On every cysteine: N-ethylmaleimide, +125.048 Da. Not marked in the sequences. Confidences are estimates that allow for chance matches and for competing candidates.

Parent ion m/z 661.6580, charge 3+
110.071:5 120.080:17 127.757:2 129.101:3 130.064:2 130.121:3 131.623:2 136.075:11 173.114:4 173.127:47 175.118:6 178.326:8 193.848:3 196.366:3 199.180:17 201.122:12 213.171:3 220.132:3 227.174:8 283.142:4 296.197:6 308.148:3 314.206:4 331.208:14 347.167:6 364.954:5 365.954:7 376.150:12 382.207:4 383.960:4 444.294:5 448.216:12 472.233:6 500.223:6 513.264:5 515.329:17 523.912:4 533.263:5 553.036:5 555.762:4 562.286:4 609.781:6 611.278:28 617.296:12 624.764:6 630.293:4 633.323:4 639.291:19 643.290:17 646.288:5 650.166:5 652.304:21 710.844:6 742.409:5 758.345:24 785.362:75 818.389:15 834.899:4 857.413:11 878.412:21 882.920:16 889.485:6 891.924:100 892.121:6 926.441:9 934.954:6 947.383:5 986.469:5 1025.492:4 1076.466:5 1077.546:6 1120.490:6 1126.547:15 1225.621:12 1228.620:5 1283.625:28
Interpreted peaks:
110.07: H immonium
120.08: F immonium
136.08: Y immonium
173.13: a2
175.12: y1
201.12: b2
347.17: y3
448.22: y4
500.22: int FSQH
611.28: y5
710.84: y12++
758.35: y6
818.39: y14++
857.41: y7
882.92: y15-H2O++
891.92: y15++
1126.55: b10
1225.62: b11
1283.63: y11
Rank 1: SLFSQHPSLEVFYTGDR
Certainty: 99%
Formula: C90H131N23O28; Mass error: -0.6 ppm; Intensity explained: 46%; Bonds covered: 10 of 16; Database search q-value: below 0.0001; Order not fixed by the main ion series: S1-L2, S4-Q5, P7-E10, G15-D16

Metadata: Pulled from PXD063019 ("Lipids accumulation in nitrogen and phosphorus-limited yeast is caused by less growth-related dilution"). The study covers Yarrowia lipolytica and Rhodotorula toruloides. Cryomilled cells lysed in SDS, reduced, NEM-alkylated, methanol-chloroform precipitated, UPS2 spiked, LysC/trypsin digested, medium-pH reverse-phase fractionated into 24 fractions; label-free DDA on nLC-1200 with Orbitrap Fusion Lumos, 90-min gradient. Conditions of this sample: strain: IFO0880; material: cells; method: label-free data-dependent acquisition, Orbitrap Fusion Lumos. The peptides come from proteins digested with trypsin. Fragmentation type: HCD.